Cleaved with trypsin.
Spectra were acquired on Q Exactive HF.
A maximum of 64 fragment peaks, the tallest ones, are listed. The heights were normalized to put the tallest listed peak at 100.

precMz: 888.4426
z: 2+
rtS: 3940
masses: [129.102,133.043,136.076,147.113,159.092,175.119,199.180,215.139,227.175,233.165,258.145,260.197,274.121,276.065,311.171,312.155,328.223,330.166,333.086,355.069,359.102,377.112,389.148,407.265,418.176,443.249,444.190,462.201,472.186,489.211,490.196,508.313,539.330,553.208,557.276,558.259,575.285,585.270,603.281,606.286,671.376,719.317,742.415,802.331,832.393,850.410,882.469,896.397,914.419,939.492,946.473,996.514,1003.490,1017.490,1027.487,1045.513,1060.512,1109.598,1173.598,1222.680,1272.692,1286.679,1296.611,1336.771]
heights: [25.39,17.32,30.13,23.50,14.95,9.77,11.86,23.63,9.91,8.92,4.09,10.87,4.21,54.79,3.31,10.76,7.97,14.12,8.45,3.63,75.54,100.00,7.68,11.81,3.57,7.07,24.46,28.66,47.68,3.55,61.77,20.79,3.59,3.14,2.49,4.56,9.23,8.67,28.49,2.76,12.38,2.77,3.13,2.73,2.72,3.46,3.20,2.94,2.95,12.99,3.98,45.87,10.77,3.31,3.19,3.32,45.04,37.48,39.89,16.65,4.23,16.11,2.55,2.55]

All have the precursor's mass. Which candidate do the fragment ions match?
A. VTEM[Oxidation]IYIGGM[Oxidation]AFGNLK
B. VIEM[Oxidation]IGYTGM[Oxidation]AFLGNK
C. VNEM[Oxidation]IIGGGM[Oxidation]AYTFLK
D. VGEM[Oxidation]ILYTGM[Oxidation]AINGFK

Answer: C (VNEM[Oxidation]IIGGGM[Oxidation]AYTFLK). Counting the matched b and y ions gives 3 for A, 1 for B, 13 for C and 1 for D.

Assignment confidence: 99%
Peak identities: b4 at 490.20; b4-H2O at 472.19; y10-CH4SO at 996.51; y10 at 1060.51; y11 at 1173.60; y11-CH4SO at 1109.60; imm Y at 136.08; a4 at 462.20; b5 at 603.28; y1-H2O at 129.10; y1 at 147.11; y4 at 508.31; y12-CH4SO at 1222.68; y12 at 1286.68; y9-CH4SO at 939.49; y5 at 671.38; y3 at 407.27; y2 at 260.20; y9 at 1003.49; a5 at 575.29; b5-H2O at 585.27; y8 at 946.47; y8-CH4SO at 882.47; y6 at 742.42